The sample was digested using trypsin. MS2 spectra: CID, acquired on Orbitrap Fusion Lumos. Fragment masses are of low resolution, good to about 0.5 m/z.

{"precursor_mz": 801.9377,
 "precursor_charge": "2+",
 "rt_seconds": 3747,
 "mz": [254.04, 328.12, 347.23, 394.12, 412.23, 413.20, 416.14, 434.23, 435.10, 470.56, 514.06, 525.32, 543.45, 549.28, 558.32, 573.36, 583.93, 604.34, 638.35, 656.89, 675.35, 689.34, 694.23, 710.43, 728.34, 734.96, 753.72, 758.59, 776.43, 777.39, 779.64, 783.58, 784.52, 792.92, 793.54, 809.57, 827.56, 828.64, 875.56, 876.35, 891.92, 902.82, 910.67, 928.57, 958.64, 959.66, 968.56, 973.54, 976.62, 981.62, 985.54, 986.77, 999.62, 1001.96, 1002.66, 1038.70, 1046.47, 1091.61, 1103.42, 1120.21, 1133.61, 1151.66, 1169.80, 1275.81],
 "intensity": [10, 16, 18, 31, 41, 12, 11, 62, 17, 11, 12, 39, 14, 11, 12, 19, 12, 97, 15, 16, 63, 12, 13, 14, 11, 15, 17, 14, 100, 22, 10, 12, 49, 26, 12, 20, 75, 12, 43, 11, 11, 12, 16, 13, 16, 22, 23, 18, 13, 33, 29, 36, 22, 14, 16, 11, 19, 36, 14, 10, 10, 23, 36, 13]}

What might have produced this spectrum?
VDLALDTVTAGISATR [near certain, 99%]

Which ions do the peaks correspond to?
ion	m/z
y8	776.43
y6	604.34
b8	827.56
y7	675.35
y4	434.23
y9	875.56
y11	1091.61
b12	1169.80
b10-H2O	981.62
p-H2O++	792.92
b12-H2O	1151.66
y8 iso1	777.39
b10	999.62
y3	347.23
y4 iso1	435.10
b3	328.12
y13++	638.35
b7-H2O	710.43
y13	1275.81
b9	928.57
y10	976.62
b8 iso1	828.64
b7	728.34

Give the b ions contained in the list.
b3, b7, b8, b9, b10 and b12.

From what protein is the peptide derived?
Chitinase (H641_09748, U1G9G1), residues 424 to 439; it is shared, with other genes numbering 1.

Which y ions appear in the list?
y3, y4, y6, y7, y8, y9, y10, y11 and y13.